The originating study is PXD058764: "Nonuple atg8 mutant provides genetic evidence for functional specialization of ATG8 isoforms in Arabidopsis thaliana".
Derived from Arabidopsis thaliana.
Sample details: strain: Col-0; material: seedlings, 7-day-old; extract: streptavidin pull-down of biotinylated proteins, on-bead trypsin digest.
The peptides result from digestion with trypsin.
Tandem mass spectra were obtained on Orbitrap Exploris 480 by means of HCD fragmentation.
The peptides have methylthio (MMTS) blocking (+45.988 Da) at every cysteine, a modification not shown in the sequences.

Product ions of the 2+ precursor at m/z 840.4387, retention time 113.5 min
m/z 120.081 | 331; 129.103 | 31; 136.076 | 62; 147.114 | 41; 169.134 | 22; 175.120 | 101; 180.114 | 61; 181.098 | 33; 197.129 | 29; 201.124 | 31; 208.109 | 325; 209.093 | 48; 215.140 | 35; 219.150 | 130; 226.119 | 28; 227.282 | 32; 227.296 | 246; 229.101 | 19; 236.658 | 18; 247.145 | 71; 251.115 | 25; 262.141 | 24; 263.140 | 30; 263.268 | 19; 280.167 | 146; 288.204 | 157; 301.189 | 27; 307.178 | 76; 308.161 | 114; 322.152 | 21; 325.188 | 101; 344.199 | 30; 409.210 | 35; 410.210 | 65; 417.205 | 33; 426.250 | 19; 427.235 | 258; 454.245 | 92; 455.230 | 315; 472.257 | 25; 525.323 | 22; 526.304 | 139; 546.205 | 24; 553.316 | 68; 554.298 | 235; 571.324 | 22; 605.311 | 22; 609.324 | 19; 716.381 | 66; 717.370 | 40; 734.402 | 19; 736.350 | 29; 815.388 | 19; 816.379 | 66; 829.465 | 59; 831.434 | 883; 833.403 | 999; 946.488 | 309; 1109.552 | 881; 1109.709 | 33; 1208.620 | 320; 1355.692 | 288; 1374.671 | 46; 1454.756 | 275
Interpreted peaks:
m/z 175.12: y(1)+
m/z 288.20: y(2)+
m/z 605.31: y(5)+
m/z 736.35: y(6)+
m/z 833.40: y(7)+
m/z 417.21: y(7)++
m/z 946.49: y(8)+
m/z 1109.55: y(9)+
m/z 1208.62: y(10)+
m/z 1355.69: y(11)+
m/z 1454.76: y(12)+
m/z 226.12: b(2)+
m/z 325.19: b(3)+
m/z 472.26: b(4)+
m/z 571.32: b(5)+
m/z 815.39: y(7)-H2O+
m/z 816.38: y(7)-NH3+
m/z 208.11: b(2)-H2O+
m/z 209.09: b(2)-NH3+
m/z 307.18: b(3)-H2O+
m/z 308.16: b(3)-NH3+
m/z 454.25: b(4)-H2O+
m/z 455.23: b(4)-NH3+
m/z 553.32: b(5)-H2O+
m/z 554.30: b(5)-NH3+
m/z 716.38: b(6)-H2O+
m/z 829.47: b(7)-H2O+
m/z 1374.67: b(12)-H2O+
m/z 831.43: precursor-H2O++
m/z 169.13: int(PV-CO)
m/z 197.13: int(PV)
m/z 219.15: int(VF-CO)
m/z 229.10: int(PM)
m/z 247.15: int(VF)
m/z 263.14: int(VY)
m/z 344.20: int(PVF)
m/z 410.21: int(FVY)
m/z 546.21: int(PMMGE)
m/z 120.08: imm F
m/z 136.08: imm Y
Candidate peptides:
1. QPVFVYIPMMGELR (99%)
Chemical formula: C78H122N18O19S2
Monoisotopic mass: 1678.8575 Da
Explained intensity: 83%
Cleavages seen: 10 of 13